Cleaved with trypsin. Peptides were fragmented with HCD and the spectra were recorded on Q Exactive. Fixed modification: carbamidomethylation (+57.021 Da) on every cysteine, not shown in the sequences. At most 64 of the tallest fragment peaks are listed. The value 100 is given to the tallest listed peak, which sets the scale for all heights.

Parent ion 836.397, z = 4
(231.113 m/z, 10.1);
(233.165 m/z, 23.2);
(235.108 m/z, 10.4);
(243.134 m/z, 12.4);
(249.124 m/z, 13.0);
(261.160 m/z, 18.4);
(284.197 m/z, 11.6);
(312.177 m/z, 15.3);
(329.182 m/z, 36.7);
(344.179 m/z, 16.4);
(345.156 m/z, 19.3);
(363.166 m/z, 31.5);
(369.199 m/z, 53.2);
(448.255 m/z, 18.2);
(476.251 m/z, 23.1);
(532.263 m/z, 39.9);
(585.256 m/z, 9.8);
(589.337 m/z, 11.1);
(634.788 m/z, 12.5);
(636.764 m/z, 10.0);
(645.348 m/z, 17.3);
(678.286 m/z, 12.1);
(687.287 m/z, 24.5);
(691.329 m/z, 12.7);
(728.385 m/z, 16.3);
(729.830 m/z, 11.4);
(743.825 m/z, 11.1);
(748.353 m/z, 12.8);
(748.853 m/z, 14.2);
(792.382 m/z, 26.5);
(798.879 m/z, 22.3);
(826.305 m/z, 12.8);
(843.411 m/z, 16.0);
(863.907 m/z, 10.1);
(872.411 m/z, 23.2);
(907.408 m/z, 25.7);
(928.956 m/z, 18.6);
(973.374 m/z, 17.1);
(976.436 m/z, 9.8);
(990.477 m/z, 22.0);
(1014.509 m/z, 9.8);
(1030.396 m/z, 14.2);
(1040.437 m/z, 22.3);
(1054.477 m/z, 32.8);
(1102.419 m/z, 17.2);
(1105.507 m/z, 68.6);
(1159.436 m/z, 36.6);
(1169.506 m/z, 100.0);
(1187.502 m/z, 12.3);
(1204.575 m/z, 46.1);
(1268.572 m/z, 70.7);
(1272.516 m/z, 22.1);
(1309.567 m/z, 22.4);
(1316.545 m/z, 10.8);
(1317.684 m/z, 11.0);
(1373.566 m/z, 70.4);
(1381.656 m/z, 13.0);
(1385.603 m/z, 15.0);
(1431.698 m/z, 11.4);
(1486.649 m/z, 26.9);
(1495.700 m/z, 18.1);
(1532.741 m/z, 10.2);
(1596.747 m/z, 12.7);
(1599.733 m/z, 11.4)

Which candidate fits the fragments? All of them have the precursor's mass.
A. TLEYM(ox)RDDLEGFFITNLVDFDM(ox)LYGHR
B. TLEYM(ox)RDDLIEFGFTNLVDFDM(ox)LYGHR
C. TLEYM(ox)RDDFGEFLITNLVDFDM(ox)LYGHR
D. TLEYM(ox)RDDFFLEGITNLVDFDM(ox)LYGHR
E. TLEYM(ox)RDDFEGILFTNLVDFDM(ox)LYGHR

TLEYM(ox)RDDFEGILFTNLVDFDM(ox)LYGHR, listed as E.

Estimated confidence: 0.99
Marked peaks: y2 at 312.18; y3 at 369.20; y4 at 532.26; y5 at 645.35; y6 at 792.38; y7 at 907.41; y8 at 1054.48; y9 at 1169.51; y9^2 at 585.26; y10 at 1268.57; y10^2 at 634.79; y11 at 1381.66; y11^2 at 691.33; y12 at 1495.70; y12^2 at 748.35; y13 at 1596.75; y13^2 at 798.88; y14^2 at 872.41; y15^2 at 928.96; b3 at 344.18; b8 at 1040.44; b9 at 1187.50; b10 at 1316.55; b11 at 1373.57; b11^2 at 687.29; b12 at 1486.65; b12^2 at 743.83; b13 at 1599.73; y6-CH4SO at 728.39; y7-CH4SO at 843.41; y8-CH4SO at 990.48; y9-CH4SO at 1105.51; y10-CH4SO at 1204.58; y12-CH4SO at 1431.70; y13-CH4SO at 1532.74; b8-CH4SO at 976.44; b11-CH4SO at 1309.57; b11-H2O^2 at 678.29; internal-FT-H2O at 231.11; internal-LF-CO at 233.17; internal-LE at 243.13; internal-FT at 249.12; internal-LF at 261.16; internal-GIL at 284.20; internal-TNL at 329.18; internal-FTN-H2O at 345.16; internal-FTN at 363.17; internal-LFTN at 476.25; y12^2 M+1 at 748.85